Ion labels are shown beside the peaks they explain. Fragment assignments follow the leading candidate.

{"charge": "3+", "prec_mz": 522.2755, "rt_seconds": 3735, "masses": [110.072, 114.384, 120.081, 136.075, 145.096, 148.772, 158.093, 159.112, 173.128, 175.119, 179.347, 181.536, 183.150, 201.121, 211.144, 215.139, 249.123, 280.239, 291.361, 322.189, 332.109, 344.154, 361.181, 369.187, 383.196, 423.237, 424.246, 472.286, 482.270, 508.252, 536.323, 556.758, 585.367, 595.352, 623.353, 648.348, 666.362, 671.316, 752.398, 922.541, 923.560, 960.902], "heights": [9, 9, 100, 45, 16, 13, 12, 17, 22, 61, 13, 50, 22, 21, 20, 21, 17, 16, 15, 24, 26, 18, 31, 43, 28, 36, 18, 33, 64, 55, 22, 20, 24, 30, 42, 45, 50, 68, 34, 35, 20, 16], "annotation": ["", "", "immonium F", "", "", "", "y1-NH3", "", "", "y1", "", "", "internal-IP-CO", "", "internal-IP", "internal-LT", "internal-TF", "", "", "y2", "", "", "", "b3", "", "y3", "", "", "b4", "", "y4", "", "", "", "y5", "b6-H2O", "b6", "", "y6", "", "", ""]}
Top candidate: RPDIPSFESLTFR
Match confidence: 99%
Other possibilities: none
Precursor error: +0.1 ppm
Matched intensity: 48%
Stretches of unproven order: R1-D3, P5-S6

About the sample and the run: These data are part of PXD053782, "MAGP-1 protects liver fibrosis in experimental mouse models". Sample from Mus musculus. Sample details: material: liver extracellular matrix scaffold; genotype: wild type (Mfap2+/+ littermate); treatment: carbon tetrachloride (CCl4) injection; time: 8 weeks of CCl4; extract: decellularized insoluble matrix, in-solution digest. The protease here was trypsin. Which instrument and fragmentation? LTQ Orbitrap Elite and HCD.